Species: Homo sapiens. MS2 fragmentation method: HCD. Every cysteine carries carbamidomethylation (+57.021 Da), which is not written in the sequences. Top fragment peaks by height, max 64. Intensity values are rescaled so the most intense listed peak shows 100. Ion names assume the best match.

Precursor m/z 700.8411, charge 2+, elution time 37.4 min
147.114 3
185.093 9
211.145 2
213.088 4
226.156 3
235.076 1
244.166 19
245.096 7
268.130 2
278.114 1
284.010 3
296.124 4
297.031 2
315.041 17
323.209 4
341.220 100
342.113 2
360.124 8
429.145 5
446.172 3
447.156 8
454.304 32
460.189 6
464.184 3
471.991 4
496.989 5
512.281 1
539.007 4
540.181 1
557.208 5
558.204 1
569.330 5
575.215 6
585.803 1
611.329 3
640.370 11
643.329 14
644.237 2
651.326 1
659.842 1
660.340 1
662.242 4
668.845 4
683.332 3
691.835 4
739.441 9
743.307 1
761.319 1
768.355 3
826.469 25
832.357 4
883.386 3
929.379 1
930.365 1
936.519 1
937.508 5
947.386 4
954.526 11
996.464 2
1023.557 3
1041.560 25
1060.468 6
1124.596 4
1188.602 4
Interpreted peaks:
ion	m/z
y(1) +K	147.114
y(2) +P	244.166
y(3) +P	341.220
y(4) +L	454.304
y(5) +D	569.330
y(6) +A	640.370
y(7) +V	739.441
y(8) +S	826.469
y(9) +Q	954.526
y(10) +S	1041.560
y(11) +M[Oxidation]	1188.602
y(12)++ +P	643.329
b(2) +DP	213.088
b(3) +M[Oxidation]	360.124
b(4) +S	447.156
b(5) +Q	575.215
b(6) +S	662.242
b(7) +V	761.319
b(8) +A	832.357
b(9) +D	947.386
b(10) +L	1060.468
y(2)-H2O	226.156
y(3)-H2O	323.209
y(9)-H2O	936.519
y(9)-NH3	937.508
y(10)-H2O	1023.557
y(10)-H2O++	512.281
y(11)-CH4SO	1124.596
y(11)-H2O++	585.803
y(12)-CH4SO++	611.329
b(3)-CH4SO	296.124
b(3)-H2O	342.113
b(4)-H2O	429.145
b(5)-H2O	557.208
b(6)-H2O	644.237
b(7)-H2O	743.307
b(8)-CH4SO	768.355
b(9)-CH4SO	883.386
b(9)-H2O	929.379
b(10)-CH4SO	996.464
a(2)	185.093
precursor-CH4SO++	668.845
precursor-H2O++	691.835
int LP	211.145
int M[Oxidation]S	235.076
int PM[Oxidation]	245.096
int PM[Oxidation]SQ	460.189
Leading candidate: DPM[Oxidation]SQSVADLPPK, almost certain
PTMs: oxidation on M3; Elemental formula: C59H97N15O22S; Monoisotopic mass: 1399.6653 Da; Mass error: +1.7 ppm; Bond coverage: 12 of 12; Source protein: G protein-activated inward rectifier potassium channel 1 (KCNJ3, P48549); Protein positions: 461-473